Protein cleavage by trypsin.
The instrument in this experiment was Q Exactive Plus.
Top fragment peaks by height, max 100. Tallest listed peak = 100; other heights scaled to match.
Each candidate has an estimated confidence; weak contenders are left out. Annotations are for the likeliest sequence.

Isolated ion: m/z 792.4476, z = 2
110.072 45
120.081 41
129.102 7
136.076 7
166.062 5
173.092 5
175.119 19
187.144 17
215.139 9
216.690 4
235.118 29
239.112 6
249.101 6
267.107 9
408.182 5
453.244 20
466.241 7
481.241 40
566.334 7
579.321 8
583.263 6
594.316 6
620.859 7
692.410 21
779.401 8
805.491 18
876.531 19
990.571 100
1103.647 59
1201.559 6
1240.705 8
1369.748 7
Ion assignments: 175.119 (y1), 466.241 (y4), 579.321 (y5), 692.410 (y6), 805.491 (y7), 876.531 (y8), 990.571 (y9), 1103.647 (y10), 1240.705 (y11), 620.859 (y11^2), 1369.748 (y12), 215.139 (b2), 481.241 (b4), 594.316 (b5), 779.401 (b7), 187.144 (a2), 453.244 (a4), 239.112 (int. EH-CO), 267.107 (int. EH), 110.072 (imm. H), 136.076 (imm. Y)
Match: TLEHINAILLGAYR
Probability correct: 99%
Error: -1.6 ppm | Bonds covered: 10 of 13 | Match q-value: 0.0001 | Precursor neutral mass: 1582.881 Da | Residues the ladder does not order: T1-L2, G11-Y13